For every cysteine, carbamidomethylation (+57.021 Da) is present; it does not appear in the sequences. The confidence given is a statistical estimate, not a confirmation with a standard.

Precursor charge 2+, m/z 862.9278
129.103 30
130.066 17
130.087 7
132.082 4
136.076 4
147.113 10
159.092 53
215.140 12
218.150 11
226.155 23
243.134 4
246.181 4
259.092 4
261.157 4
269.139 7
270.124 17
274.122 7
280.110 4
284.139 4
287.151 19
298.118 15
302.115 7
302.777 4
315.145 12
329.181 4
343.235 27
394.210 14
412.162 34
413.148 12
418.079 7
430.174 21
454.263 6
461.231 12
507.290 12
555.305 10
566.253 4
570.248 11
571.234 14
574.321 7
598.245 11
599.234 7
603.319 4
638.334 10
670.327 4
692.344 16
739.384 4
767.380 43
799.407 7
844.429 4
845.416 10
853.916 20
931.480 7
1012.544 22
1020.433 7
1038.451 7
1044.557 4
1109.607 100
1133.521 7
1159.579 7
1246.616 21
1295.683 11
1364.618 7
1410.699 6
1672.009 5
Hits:
1) QWDWPPAQIMEPKV (0.99)
Formula: C81H117N19O21S; Calculated mass: 1723.8392 Da; Precursor error: +1.1 ppm; Matched intensity: 58%; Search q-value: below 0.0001; Species: Drosophila melanogaster; Neutral mass: 1723.841 Da
Fragment assignments: immonium W 159.092 | internal PK 226.155 | y2 246.181 | internal WP 284.139 | a2 287.151 | b2-NH3 298.118 | internal WD 302.115 | b2 315.145 | y3 343.235 | internal PPAQ 394.210 | b3-H2O 412.162 | b3-NH3 413.148 | b3 430.174 | y4-H2O 454.263 | internal PPAQI 507.290 | y10^2 555.305 | b4-H2O 598.245 | b4-NH3 599.234 | y5 603.319 | internal PPAQIM 638.334 | internal PAQIME 670.327 | prec-H2O^2 853.916 | y9 1012.544 | y10 1109.607 | y11 1295.683 | b11-H2O 1364.618 | y12 1410.699

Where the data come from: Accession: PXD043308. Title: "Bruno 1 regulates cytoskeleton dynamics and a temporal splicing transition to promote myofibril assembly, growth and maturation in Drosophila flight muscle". The analysed material came from Drosophila melanogaster. The protease here was trypsin. Data were collected with HCD fragmentation on Q Exactive HF.